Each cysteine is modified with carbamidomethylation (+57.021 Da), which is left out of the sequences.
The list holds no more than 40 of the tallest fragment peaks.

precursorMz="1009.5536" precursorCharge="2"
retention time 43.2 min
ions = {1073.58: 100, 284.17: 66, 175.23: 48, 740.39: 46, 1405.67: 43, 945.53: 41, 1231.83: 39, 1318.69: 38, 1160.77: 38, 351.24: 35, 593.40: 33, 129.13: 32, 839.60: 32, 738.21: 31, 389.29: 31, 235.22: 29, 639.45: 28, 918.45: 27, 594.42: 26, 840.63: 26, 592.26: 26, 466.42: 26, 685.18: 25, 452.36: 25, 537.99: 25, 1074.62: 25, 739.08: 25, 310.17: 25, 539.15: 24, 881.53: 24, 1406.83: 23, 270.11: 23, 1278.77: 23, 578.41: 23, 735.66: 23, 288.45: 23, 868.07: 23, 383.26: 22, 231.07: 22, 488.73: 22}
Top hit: LGLVETSSASPHVTHITIR
Match confidence: firm
Other candidates: none
Matched intensity: 56%; Protein match: Ubiquitin-protein ligase E3B (UBE3B, Q7Z3V4); Location: 668-686; Taxon: Homo sapiens; Observed mass: 2017.093 Da; Residues whose order the peaks leave open: L1-L3, E5-T6, P11-H12, H15-I16
Marked peaks: y(9) (1073.58); b(3) (284.17); y(1) (175.23); y(6) (740.39); y(13) (1405.67); b(10) (945.53); y(11) (1231.83); y(12) (1318.69); y(10) (1160.77); y(7) (839.60); y(3) (389.29); y(5) (639.45); y(9) iso1 (1074.62); y(13) iso1 (1406.83); y(2)-H2O (270.11); b(13) (1278.77); y(2) (288.45); y(16) 2+ (868.07); b(4) (383.26)

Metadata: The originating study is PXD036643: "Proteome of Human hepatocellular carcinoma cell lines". The analysed material came from Homo sapiens. Recorded for this sample: run type: fraction series; strain: HCCLM3; material: cultured cells; health: hepatocellular carcinoma; medium: DMEM with 10% fetal bovine serum; extract: whole-cell lysate tryptic peptides, high-pH reversed-phase fractionated; fraction: 6. Digestion: trypsin. Recorded with HCD fragmentation (instrument: Q Exactive HF). The fragment scans are low resolution (about ±0.5 m/z).